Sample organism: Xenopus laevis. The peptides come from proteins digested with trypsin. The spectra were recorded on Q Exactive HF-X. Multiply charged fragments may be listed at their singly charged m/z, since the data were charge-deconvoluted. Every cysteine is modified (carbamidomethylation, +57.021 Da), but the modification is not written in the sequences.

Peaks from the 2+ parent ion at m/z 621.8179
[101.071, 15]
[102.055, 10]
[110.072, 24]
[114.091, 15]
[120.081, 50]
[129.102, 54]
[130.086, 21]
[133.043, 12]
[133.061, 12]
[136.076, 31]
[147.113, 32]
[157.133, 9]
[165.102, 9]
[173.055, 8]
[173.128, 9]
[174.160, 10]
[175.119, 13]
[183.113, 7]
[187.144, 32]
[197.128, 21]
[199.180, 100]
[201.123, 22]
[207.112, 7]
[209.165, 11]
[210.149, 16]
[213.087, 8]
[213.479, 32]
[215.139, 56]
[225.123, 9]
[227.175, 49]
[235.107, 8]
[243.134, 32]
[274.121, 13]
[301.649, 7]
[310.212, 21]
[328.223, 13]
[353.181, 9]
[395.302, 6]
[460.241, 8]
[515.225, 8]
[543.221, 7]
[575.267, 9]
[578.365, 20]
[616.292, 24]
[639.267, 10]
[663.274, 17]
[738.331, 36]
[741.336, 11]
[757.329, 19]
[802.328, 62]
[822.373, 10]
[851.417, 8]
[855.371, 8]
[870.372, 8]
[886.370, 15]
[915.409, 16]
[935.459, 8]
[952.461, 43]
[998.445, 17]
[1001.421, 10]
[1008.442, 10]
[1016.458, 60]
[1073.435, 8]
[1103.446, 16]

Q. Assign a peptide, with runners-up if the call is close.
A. LLTIYDM(+15.99)ETK [99%]

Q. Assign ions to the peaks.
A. y1 +K = 147.113, y5 = 639.267, y6 +Y = 802.328, y7 +I = 915.409, y8 +T = 1016.458, b2 +LL = 227.175, b3 +T = 328.223, y1-18 = 129.102, y1-17 = 130.086, y4-64 = 460.241, y5-64 = 575.267, y6-64 = 738.331, y7-64 = 851.417, y8-64 = 952.461, y8-18 = 998.445, b2-18 = 209.165, b3-18 = 310.212, a2 = 199.180, E immonium = 102.055, Y immonium = 136.076

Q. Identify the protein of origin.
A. Alpha-1-antiproteinase (serpina1.L, Q9YIB8), residues 411 to 420 (not unique: other genes encoding it, 2).

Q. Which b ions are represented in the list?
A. b2 and b3.

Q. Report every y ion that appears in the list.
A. y1, y5, y6, y7 and y8.